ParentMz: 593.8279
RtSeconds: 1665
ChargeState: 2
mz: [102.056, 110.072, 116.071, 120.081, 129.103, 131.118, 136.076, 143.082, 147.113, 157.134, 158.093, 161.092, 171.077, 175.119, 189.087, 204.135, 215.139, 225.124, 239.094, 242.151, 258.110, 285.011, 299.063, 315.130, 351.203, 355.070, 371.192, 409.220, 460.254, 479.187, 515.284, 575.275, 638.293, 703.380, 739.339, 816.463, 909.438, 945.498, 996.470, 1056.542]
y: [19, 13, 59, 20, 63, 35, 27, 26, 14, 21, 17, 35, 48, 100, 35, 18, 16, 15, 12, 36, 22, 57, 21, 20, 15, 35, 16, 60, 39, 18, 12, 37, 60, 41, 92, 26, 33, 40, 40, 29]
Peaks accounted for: y1 at 175.12; y4 at 460.25; y5 at 575.28; y6 at 703.38; y7 at 816.46; y8 at 945.50; b2 at 242.15; b3 at 371.19; y1-NH3 at 158.09; y9-NH3 at 1056.54; b2-NH3 at 225.12; immonium E at 102.06
ID: LQEIKDVADR
Confidence: 99%
Modified residues: none; Mass error: +5.0 ppm; Explained intensity: 31%; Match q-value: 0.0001; Precursor neutral mass: 1185.641 Da; Order taken from the database: L1-Q2, V7-D9
Looks chimeric with: STSGLTGGDAYR/2 at m/z 592.78, with b2 at 189.09; y3 at 409.22; y6 at 638.29; y7 at 739.34; y10 at 996.47

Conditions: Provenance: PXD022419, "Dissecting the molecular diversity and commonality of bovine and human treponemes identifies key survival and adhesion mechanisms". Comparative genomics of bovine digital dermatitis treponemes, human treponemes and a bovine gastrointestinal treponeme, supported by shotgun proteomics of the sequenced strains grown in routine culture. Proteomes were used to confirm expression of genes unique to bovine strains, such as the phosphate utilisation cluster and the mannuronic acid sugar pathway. The sample: organism: Treponema sp. T19; material: cell pellet. Proteolysis: trypsin. Acquired on Q Exactive.